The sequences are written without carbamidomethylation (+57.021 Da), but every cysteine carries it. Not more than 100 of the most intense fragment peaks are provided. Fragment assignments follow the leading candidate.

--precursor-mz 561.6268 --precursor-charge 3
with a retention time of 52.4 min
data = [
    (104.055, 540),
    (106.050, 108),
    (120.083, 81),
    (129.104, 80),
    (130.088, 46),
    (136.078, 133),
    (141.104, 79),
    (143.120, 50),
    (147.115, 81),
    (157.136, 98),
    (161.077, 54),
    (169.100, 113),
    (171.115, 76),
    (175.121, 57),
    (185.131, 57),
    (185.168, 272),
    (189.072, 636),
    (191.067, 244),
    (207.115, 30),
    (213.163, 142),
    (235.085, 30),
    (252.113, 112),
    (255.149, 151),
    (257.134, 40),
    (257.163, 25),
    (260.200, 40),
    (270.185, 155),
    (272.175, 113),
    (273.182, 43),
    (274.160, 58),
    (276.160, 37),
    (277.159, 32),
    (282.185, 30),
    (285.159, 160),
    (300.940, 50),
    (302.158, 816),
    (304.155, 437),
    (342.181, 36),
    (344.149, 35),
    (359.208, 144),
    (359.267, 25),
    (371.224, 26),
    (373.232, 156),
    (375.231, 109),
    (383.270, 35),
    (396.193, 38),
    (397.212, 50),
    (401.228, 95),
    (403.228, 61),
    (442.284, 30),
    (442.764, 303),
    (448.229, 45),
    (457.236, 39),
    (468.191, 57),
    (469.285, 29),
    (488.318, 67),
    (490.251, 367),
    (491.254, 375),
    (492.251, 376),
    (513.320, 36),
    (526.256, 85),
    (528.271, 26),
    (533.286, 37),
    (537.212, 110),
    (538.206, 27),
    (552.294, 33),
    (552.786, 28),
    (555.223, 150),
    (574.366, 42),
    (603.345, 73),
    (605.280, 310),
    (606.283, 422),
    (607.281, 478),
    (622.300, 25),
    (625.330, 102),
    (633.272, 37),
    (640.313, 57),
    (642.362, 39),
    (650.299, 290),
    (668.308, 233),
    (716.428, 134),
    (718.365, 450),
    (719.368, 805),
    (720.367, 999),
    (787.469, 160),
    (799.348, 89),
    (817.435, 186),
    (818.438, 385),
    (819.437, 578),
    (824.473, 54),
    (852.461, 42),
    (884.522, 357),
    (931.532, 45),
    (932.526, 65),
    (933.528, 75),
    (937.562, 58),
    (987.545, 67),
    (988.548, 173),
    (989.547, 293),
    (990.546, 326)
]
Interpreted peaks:
m/z 104.06: immonium M
m/z 129.10: y1-H2O
m/z 130.09: y1-NH3
m/z 147.12: y1
m/z 235.09: b2-NH3
m/z 252.11: b2
m/z 260.20: y2
m/z 359.27: y3
m/z 442.76: y8²⁺
m/z 468.19: b4
m/z 488.32: y4
m/z 537.21: b5-H2O
m/z 555.22: b5
m/z 603.35: y5
m/z 640.31: a6
m/z 650.30: b6-H2O
m/z 668.31: b6
m/z 716.43: y6
m/z 787.47: y7
m/z 799.35: b7
m/z 884.52: y8
Candidate: NHSESLMPAIDEVIK [high, 99%]
Calculated mass: 1681.8345 Da; Precursor error: +14.3 ppm; Matched intensity: 19%; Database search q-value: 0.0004; From protein: tRNA (Adenosine(37)-N6)-threonylcarbamoyltransferase complex dimerization subunit type 1 TsaB (tsaB, A0A2R7ZWK3); Location: 34-48; Measured neutral mass: 1681.859 Da

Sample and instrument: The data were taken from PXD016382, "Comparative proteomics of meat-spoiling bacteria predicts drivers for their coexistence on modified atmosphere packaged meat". Conditions of this sample: material: bacterial cells; medium: meat simulation medium; time: exponential growth phase. Digestion protease: trypsin. Mass spectrometer Q Exactive HF-X, fragmentation HCD.